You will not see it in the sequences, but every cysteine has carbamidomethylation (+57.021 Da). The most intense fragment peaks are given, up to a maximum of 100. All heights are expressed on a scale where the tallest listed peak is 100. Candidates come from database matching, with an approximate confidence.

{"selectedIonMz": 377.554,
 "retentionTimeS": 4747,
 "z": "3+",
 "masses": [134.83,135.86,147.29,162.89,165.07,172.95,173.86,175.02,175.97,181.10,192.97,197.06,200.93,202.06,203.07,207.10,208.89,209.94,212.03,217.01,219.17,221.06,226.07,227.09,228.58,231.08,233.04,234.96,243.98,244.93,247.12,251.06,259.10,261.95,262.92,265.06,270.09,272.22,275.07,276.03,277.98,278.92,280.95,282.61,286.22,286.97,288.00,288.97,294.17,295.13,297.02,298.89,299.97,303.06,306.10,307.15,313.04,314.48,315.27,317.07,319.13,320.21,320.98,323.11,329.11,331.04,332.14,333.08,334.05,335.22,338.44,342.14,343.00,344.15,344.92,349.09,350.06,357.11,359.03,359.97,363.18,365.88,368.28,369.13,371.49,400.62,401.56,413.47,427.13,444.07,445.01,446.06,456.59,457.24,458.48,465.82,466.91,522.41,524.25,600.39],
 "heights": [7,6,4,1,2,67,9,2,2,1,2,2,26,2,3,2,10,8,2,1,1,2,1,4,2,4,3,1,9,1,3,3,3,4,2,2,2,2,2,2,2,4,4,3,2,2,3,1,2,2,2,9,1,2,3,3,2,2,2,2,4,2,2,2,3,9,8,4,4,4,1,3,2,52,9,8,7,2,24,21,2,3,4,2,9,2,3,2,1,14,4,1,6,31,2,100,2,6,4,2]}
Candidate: SLQDLKDALK (0.99)
Explained intensity: 45%; Backbone bonds with an ion: 4 of 9; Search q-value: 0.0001; From protein: ATP-dependent RNA helicase HrpA (hrpA, P43329); Neutral mass: 1129.640 Da; Order not fixed by the main ion series: S1-L2, L5-D7, A8-K10
Peaks accounted for: y(3) 331.04; y(6)++ 344.15; y(8)++ 465.82; b(2) 200.93; b(3) 329.11; b(4) 444.07; a(2) 172.95; precursor-H2O+++ 371.49; b(4) isotope 445.01

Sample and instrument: Species of origin: Escherichia coli. The sample: material: cells. Protein cleavage by trypsin. Which instrument and fragmentation? LTQ Orbitrap Elite and CID. Expect fragment mass errors of up to 0.5 m/z.